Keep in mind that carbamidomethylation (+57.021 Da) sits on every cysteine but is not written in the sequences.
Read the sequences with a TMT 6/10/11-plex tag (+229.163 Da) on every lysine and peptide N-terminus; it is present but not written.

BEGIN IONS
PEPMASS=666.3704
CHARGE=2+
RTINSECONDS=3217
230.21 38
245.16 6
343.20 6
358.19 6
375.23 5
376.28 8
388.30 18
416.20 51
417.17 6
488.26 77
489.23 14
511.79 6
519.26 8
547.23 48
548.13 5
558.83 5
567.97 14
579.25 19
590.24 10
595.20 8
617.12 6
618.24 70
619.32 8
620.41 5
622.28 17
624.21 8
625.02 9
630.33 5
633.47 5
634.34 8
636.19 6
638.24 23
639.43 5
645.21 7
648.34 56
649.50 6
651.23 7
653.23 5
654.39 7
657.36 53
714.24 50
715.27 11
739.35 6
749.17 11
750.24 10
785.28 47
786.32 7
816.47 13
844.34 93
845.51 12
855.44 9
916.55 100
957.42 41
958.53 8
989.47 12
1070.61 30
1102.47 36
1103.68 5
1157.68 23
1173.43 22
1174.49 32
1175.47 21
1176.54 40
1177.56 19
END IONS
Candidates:
#1 WMAPELISR (prob. 0.99)
Molecular formula: C58[13C]4H99N14[15N]O15S | Calculated mass: 1330.7270 Da | Mass error: -0.6 ppm | Bond coverage: 7 of 8 | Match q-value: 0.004 | Protein: Serine/threonine-protein kinase PAK 4 (PAK4, O96013) | Residues: 481-489 | Observed mass: 1330.726 Da | Residues whose order the peaks leave open: P4-E5
Fragment assignments:
y8: 916.55
b5: 844.34
y4: 488.26
b3: 618.24
precursor-H2O^2: 657.36
b1: 416.20
y6: 714.24
b2: 547.23
y7: 785.28
b6: 957.42
b7: 1070.61
b8: 1157.68
a1: 388.30
y4 13C: 489.23
b5 13C: 845.51
a3: 590.24
b3 13C: 619.32
a2: 519.26
b6 13C: 958.53
y7 13C: 786.32
b1 13C: 417.17
y3-NH3: 358.19
y3: 375.23
b2 13C: 548.13

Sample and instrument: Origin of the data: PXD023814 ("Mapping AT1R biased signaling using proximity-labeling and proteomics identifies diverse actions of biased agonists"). Material from Homo sapiens was analysed. Recorded for this sample: material: cells (streptavidin-enriched proximity-labeled proteins); genotype: doxycycline-inducible AT1R-APEX overexpression; extract: biotin-streptavidin enrichment; method: TMT multiplexed labeling, Orbitrap. The sample was digested using trypsin. The data were collected using CID fragmentation. Fragments were measured at unit resolution, so match them within 0.5 m/z.